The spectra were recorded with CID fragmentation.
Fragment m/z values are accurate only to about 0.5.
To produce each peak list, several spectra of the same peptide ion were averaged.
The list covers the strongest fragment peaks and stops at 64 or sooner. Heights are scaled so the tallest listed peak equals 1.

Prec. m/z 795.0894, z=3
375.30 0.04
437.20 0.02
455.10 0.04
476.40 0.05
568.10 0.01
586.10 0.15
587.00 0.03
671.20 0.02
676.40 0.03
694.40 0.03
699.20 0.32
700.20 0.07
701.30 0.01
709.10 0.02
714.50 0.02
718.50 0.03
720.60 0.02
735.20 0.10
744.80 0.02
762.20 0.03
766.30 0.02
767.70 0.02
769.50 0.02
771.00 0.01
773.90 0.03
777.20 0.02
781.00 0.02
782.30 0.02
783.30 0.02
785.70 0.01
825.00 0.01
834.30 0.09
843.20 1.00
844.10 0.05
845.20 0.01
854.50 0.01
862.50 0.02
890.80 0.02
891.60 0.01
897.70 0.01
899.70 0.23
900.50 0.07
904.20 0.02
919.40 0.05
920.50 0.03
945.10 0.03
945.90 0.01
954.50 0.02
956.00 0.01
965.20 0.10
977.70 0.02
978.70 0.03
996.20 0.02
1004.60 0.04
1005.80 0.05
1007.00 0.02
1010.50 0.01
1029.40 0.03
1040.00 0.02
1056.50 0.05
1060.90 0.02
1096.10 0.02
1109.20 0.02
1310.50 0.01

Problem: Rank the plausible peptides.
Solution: Q(pyro)LTEMLPSILNQLGADSLTSLR, 99%

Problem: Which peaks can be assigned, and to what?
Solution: {"375.30": "y3", "437.20": "b4-H2O", "455.10": "b4", "476.40": "y4", "586.10": "b5", "587.00": "b5 M+1", "694.40": "y13 2+", "699.20": "b6", "700.20": "b6 M+1", "834.30": "y16-H2O 2+ or y16-NH3 2+", "843.20": "y16 2+", "899.70": "y17 2+", "919.40": "y9", "920.50": "y9 M+1", "965.20": "y18 2+", "1029.40": "y19 2+", "1096.10": "b21-H2O 2+"}

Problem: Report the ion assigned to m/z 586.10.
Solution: It is b5 at m/z 586.10: the first 5 residues (QLTEM), charge 1+.